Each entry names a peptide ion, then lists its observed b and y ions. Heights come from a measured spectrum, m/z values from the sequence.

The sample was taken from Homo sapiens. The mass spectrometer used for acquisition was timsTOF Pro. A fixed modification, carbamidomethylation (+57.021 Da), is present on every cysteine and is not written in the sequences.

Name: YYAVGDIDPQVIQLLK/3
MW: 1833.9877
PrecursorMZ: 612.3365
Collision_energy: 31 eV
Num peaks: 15
327.134 78 b2
373.281 100 y3
398.171 72 b3
469.805 92 y8++
501.340 51 y4
527.319 18 y9++
554.261 49 b5
614.424 68 y5
669.288 86 b6
713.492 70 y6
782.372 41 b7
841.551 93 y7
938.603 8 y8
1053.630 23 y9
1338.763 77 y12

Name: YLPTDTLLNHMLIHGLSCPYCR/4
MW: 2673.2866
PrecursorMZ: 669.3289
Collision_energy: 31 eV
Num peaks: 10
421.668 21 y6++
590.282 100 b5
595.266 57 y4
688.334 92 y11++
842.328 61 y6
879.405 34 y14++
935.947 100 y15++
955.412 51 y7
1012.434 79 y8
1149.493 36 y9

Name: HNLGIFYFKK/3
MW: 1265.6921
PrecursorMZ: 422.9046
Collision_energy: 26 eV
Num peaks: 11
252.109 47 b2
275.208 28 y2
366.708 52 y5++
422.215 57 b4
422.276 38 y3
423.219 43 b7++
508.302 26 y8++
535.299 100 b5
585.340 67 y4
682.367 36 b6
732.408 27 y5

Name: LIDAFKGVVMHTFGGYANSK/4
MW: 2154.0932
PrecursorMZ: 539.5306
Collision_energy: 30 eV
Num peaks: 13
234.145 94 y2
348.188 100 y3
419.225 58 y4
537.804 89 b10++
582.288 85 y5
606.334 65 b11++
696.331 69 y7
798.404 72 y15++
843.400 26 y8
943.561 58 b9
944.447 71 y9
1081.506 35 y10
1311.615 41 y12

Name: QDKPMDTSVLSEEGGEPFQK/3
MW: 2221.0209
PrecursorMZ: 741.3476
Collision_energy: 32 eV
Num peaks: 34
372.188 25 b3
422.240 51 y3
446.214 50 y8++
452.197 29 b8++
501.732 58 b9++
510.735 61 y9++
519.293 56 y4
554.251 37 y10++
558.274 45 b10++
600.281 24 b5
601.790 38 b11++
610.793 54 y11++
648.335 4 y5
666.311 35 b12++
705.357 13 y6
715.308 29 b6
730.832 36 b13++
754.367 46 y14++
759.343 100 b14++
762.378 75 y7
787.854 22 b15++
816.356 26 b7
891.421 13 y8
900.901 49 b17++
903.388 44 b8
925.927 23 y17++
974.436 23 b18++
1002.456 21 b9
1020.463 32 y9
1038.465 4 b19++
1107.495 22 y10
1115.540 5 b10
1202.572 24 b11
1220.579 9 y11

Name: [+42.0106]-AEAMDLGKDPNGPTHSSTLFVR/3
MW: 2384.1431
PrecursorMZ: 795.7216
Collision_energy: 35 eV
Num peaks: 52
243.098 30 b2
274.187 7 y2
314.135 20 b3
405.229 5 y7++
421.256 3 y3
445.175 24 b4
473.759 10 y8++
487.218 4 b9++
524.283 6 y9++
534.340 8 y4
535.745 4 b10++
560.202 30 b5
572.809 6 y10++
592.766 4 b11++
601.320 11 y11++
621.277 6 b12++
635.388 8 y5
658.341 11 y12++
669.803 1 b13++
673.286 6 b6
706.868 100 y13++
720.327 3 b14++
722.420 17 y6
730.308 5 b7
764.381 16 y14++
788.857 5 b15++
809.452 35 y7
828.429 15 y15++
832.373 4 b16++
856.939 41 y16++
858.403 4 b8
875.889 7 b17++
913.481 16 y17++
926.413 3 b18++
946.510 16 y8
970.995 16 y18++
973.430 36 b9
982.955 2 b19++
1036.515 8 y19++
1047.558 3 y9
1056.489 2 b20++
1072.034 5 y20++
1106.023 3 b21++
1136.555 2 y21++
1144.611 5 y10
1184.525 3 b11
1201.632 6 y11
1241.547 3 b12
1315.675 2 y12
1412.728 4 y13
1439.647 1 b14
1527.755 3 y14

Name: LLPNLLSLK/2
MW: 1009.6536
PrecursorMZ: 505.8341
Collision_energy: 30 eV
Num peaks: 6
347.229 100 y3
438.271 79 b4
460.313 57 y4
573.397 91 y5
687.440 44 y6
784.493 41 y7

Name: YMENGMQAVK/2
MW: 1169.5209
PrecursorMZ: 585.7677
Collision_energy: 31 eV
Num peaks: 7
295.111 86 b2
424.154 63 b3
633.339 55 y6
747.382 57 y7
876.424 100 y8
925.354 37 b8
1007.465 49 y9

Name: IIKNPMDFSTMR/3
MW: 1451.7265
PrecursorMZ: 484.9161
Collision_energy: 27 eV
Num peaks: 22
227.175 16 b2
306.159 12 y2
349.207 8 b6++
355.270 31 b3
406.720 20 b7++
407.207 16 y3
444.191 10 y7++
469.313 24 b4
492.717 19 y8++
494.239 70 y4
523.771 11 b9++
549.739 13 y9++
566.366 11 b5
613.786 23 y10++
641.308 50 y5
670.328 12 y11++
697.407 7 b6
756.334 100 y6
812.433 6 b7
887.375 1 y7
984.428 27 y8
1098.471 17 y9

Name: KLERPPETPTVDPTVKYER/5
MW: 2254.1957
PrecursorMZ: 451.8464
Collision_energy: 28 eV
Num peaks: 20
298.164 75 y4++
304.162 44 y2
398.222 81 y6++
425.743 53 b7++
446.748 80 y7++
467.225 33 y3
476.267 30 b8++
504.261 81 y8++
524.793 50 b9++
575.317 45 b10++
595.320 77 y4
604.320 100 y10++
682.364 34 b12++
694.388 59 y5
721.436 14 b6
795.436 40 y6
850.478 34 b7
892.489 5 y7
1007.516 33 y8
1106.584 20 y9

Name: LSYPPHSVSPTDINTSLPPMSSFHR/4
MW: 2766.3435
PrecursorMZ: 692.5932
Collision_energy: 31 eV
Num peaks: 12
431.205 69 y7++
461.239 71 b4
479.732 100 y8++
533.272 56 b10++
536.274 75 y9++
764.351 37 y6
805.396 69 b15++
851.914 68 y15++
861.404 42 y7
881.452 18 b8
958.456 50 y8
1071.540 32 y9

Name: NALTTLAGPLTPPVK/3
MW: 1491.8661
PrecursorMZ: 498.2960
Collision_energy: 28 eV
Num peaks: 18
299.171 59 b3
343.234 30 y3
376.239 60 y7++
400.219 19 b4
404.750 39 y8++
440.269 67 y9++
440.287 100 y4
501.267 28 b5
541.334 50 y5
614.351 23 b6
654.400 21 y13++
654.419 19 y6
685.388 29 b7
742.409 7 b8
751.471 30 y7
808.493 30 y8
879.530 37 y9
992.614 11 y10

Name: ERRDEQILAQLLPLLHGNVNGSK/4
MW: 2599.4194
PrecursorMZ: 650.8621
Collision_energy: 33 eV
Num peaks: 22
279.143 97 b4++
291.166 49 y3
343.664 75 b5++
405.209 84 y4
406.704 21 y8++
464.236 99 b7++
520.778 57 b8++
556.296 56 b9++
568.315 67 y11++
618.321 37 y6
620.326 70 b10++
675.342 63 y7
676.868 90 b11++
733.410 88 b12++
781.936 51 b13++
812.401 100 y8
838.478 21 b14++
894.031 76 y17++
895.020 47 b15++
925.485 28 y9
1111.585 28 b9
1135.622 49 y11